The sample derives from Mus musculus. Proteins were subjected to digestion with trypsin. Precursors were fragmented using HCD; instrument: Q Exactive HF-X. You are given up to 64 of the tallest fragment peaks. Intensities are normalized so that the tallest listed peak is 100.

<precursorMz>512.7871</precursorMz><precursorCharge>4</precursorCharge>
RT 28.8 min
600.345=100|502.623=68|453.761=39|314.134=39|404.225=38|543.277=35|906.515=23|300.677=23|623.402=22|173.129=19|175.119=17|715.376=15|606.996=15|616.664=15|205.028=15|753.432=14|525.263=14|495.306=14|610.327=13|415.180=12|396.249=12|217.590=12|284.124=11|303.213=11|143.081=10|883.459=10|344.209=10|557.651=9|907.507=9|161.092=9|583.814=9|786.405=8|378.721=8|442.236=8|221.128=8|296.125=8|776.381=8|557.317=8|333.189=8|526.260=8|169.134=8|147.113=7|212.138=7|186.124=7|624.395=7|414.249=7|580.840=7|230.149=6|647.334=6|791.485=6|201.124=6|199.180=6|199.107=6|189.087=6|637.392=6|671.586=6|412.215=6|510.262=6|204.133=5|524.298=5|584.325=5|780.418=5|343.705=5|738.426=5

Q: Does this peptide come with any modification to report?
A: No modifications to list.

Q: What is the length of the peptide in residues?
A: 19 residues in total.

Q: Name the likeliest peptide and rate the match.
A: KTPTDPRLQKPADPVAASR
Assignment confidence: 0.99

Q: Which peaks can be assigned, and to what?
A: int. AA (143.08); y1 (175.12); int. TP (199.11); b2-18 (212.14); b2 (230.15); int. PAD (284.12); int. PTD-18 (296.13); y6^2+ (300.68); int. PTD (314.13); y3 (333.19); y4 (404.23); int. TPTD (415.18); y9^2+ (442.24); int. PRLQ (495.31); y14^3+ (502.62); b5-18 (525.26); b5 (543.28); y6 (600.35); y17^3+ (607.00); int. PRLQK (623.40); y7 (715.38); y14^2+ (753.43); y8 (786.41); y9 (883.46)

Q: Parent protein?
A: Zinc finger CCCH domain-containing protein 4 (Zc3h4, Q6ZPZ3), residues 1076 to 1094.

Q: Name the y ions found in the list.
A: y1, y3, y4, y6, y7, y8, y9, y14 and y17.

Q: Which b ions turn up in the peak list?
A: b2 and b5.

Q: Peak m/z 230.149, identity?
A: The ion b2 gives the peak at m/z 230.149; it corresponds to the first 2 residues (KT), charge 1+.